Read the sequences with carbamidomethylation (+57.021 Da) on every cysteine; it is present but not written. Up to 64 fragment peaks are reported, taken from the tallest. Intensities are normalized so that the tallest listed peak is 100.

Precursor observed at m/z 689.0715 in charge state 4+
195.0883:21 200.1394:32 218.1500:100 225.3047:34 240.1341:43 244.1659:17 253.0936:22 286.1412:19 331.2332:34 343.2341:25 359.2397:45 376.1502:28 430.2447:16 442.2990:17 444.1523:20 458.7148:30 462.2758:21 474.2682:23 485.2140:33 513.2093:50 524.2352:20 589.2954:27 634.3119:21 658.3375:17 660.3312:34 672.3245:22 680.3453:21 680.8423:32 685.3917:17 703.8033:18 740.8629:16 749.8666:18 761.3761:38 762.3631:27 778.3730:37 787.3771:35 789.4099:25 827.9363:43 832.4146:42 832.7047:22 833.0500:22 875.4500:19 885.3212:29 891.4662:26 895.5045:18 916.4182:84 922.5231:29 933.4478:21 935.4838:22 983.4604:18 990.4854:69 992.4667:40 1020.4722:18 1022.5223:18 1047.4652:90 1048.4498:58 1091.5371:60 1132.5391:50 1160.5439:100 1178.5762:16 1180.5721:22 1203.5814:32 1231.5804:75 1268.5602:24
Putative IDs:
- GSLPYDHPCDVGGIGHTGTATADDLAR	60%
- GSLPYDHPCDIGGVGHTGTATADDLAR	25%
The evidence is split between these peptides.
Observed mass: 2752.257 Da
Fragment matches (best match):
- b21++, 1047.4652
- y10, 990.4854
- y11, 1091.5371
- int(PYDH), 513.2093
- y3, 359.2397
- b3-H2O, 240.1341
- y8, 832.4146
- y20++, 992.4667
- y7, 761.3761
- y6, 660.3312
- y9-NH3++, 458.7148
- int(PYD), 376.1502
- y5, 589.2954
- y4, 474.2682
- y24+++, 832.7047
- y9, 933.4478
- y13-H2O++, 634.3119
- y5-H2O++, 286.1412
- y20-H2O++, 983.4604

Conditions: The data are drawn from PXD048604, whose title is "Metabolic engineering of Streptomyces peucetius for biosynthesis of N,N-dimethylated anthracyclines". Sample origin: Streptomyces peucetius subsp. caesius. The proteins had been digested by trypsin. Instrument: Q Exactive HF (fragmentation by HCD).